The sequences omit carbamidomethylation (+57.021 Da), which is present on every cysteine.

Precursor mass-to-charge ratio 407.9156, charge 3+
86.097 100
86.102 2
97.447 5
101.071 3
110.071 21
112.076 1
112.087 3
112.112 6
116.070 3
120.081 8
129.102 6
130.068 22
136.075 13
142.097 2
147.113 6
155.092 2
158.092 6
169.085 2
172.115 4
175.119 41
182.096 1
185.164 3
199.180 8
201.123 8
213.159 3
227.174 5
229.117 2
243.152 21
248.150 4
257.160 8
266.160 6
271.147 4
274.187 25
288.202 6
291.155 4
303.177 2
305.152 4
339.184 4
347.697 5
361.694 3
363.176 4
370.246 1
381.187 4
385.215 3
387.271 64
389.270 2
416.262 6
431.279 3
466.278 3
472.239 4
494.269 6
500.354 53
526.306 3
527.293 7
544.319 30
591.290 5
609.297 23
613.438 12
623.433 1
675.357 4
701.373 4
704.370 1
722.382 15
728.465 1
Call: HKDIDILIVR (99%)
Modifications: none
Elemental formula: C55H96N16O15
Explained intensity: 69%
Protein: Isocitrate dehydrogenase [NAD] subunit gamma 1, mitochondrial (Idh3g, P70404)
Residues: 158-167
Measured neutral mass: 1220.725 Da
Ions assigned: imm L/I = 86.097, imm H = 110.071, imm R-NH3 = 112.087, y(1)-NH3 = 158.092, y(1) = 175.119, int(IV-CO) = 185.164, int(IL-CO) = 199.180, int(DI-CO) = 201.123, int(IV) = 213.159, int(IL) = 227.174, int(DI) = 229.117, b(2)-H2O = 248.150, y(2)-NH3 = 257.160, b(2) = 266.160, y(2) = 274.187, b(5)++ = 305.152, b(6)++ = 361.694, b(3)-H2O = 363.176, y(3)-NH3 = 370.246, b(3) = 381.187, y(3) = 387.271, a(4) = 466.278, int(KDID) = 472.239, b(4) = 494.269, y(4) = 500.354, b(5)-H2O = 591.290, b(5) = 609.297, y(5) = 613.438, b(6)-H2O = 704.370, b(6) = 722.382, y(6) = 728.465

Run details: The material is from Mus musculus. Enzyme: trypsin. The fragmentation method was HCD, and the measurements were made on Q Exactive Plus.